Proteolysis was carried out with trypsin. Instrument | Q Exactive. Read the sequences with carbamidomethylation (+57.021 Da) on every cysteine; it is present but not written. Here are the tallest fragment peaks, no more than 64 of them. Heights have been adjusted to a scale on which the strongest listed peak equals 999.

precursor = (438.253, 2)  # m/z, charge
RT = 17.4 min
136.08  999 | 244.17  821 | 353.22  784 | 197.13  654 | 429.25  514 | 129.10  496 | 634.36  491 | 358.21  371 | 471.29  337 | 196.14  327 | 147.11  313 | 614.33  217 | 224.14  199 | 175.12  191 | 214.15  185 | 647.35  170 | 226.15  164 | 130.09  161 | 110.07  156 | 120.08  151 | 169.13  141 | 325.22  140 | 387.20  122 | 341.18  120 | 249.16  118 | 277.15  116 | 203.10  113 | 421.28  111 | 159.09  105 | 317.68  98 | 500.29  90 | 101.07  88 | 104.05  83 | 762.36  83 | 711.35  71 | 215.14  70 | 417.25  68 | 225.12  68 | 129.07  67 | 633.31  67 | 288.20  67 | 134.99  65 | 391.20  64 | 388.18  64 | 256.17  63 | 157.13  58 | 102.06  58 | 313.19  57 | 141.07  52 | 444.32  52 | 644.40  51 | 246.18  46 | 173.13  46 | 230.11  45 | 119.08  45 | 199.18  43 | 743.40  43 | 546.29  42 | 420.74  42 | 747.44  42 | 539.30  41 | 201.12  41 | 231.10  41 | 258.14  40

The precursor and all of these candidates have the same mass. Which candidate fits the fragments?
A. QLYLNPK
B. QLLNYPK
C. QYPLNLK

Choose A, QLYLNPK. Matched b and y ion counts: 7 for A, 5 for B and 3 for C.

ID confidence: near certain, 99%
Fragment ions: y1 = 147.11 | y2 = 244.17 | y3 = 358.21 | y4 = 471.29 | y5 = 634.36 | y5++ = 317.68 | y6 = 747.44 | y1-H2O = 129.10 | y1-NH3 = 130.09 | y2-H2O = 226.15 | y3-NH3 = 341.18 | b2-H2O = 224.14 | b2-NH3 = 225.12 | b3-H2O = 387.20 | b3-NH3 = 388.18 | b4-H2O = 500.29 | b5-H2O = 614.33 | a1 = 101.07 | a2 = 214.15 | parent-H2O++ = 429.25 | int. LY-CO = 249.16 | int. LY = 277.15 | int. YLN = 391.20 | imm(Y) = 136.08